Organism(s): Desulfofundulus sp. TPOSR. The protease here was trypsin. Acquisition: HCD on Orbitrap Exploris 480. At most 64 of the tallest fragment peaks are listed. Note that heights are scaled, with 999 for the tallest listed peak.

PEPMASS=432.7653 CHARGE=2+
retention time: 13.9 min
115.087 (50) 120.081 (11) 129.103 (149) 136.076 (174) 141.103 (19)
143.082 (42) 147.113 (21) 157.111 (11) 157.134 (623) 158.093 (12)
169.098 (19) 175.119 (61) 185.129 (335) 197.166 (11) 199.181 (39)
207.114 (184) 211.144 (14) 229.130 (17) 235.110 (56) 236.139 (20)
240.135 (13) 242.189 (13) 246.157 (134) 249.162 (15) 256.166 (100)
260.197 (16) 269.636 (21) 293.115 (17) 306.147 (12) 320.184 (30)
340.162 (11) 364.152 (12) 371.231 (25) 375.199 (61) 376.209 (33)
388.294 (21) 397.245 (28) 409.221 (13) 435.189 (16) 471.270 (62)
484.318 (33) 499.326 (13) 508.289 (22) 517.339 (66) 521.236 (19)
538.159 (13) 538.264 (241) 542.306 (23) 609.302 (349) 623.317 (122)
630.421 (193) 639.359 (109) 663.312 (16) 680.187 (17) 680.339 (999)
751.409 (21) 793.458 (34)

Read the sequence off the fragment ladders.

Precursor m/z = 432.7653, charge = 2+, neutral mass = 863.516 Da.

y series | from C-terminus | start H2O + H+ (19.018):
y1 147.113: +128.095 = K
y2 260.197: +113.084 = L/I
y3 388.294: +128.097 = K
y4 517.339: +129.045 = E
y5 630.421: +113.082 = L/I
Delta mass, final y ion to intact peptide (MH+): 234.10 = possibly A + Y, or F + S, or H + P

Partial sequence: {234.10}LEKLK. L stands for leucine or isoleucine, which have the same mass.

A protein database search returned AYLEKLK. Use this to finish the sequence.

234.10 = AY (calculated 234.100)
Whole peptide: calculated 863.512 Da, measured 863.516.

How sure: 0.98
Assignments: y1 at 147.113 | y2 at 260.197 | y3 at 388.294 | y4 at 517.339 | y5 at 630.421 | y6++ at 397.245 | b2 at 235.110 | y1-H2O at 129.103 | y2-H2O at 242.189 | y4-H2O at 499.326 | a2 at 207.114 | imm. Y at 136.076
Probable second peptide in the scan: ALAAYEAR/2 at m/z 432.74, with y1 at 175.119 | b2 at 185.129 | y2 at 246.157 | b3 at 256.166 | y3 at 375.199 | y4 at 538.264 | y5 at 609.302 | y6 at 680.339